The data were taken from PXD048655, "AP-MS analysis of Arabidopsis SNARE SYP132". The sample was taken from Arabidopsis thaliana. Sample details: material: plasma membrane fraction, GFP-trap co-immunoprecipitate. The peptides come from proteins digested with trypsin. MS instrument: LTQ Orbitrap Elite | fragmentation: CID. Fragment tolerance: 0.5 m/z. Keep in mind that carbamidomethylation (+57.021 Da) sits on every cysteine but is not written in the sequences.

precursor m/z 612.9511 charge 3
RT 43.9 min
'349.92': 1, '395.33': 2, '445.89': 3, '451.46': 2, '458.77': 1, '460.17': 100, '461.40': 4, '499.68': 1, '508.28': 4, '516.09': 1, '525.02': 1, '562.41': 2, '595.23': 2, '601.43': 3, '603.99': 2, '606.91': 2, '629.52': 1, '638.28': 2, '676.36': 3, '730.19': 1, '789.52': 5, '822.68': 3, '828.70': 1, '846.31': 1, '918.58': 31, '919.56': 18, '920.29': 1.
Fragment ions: 822.68: y7, 789.52: b6, 918.58: b7 +E, 508.28: b8²⁺ +P, 460.17: b7²⁺ or y8²⁺
Sequence: DIYHEMEPYVSSNPR
Est. probability: 15%
Alternatives: KSEQSGDGEDDKSWLR, probability 15%
The evidence is split between these peptides.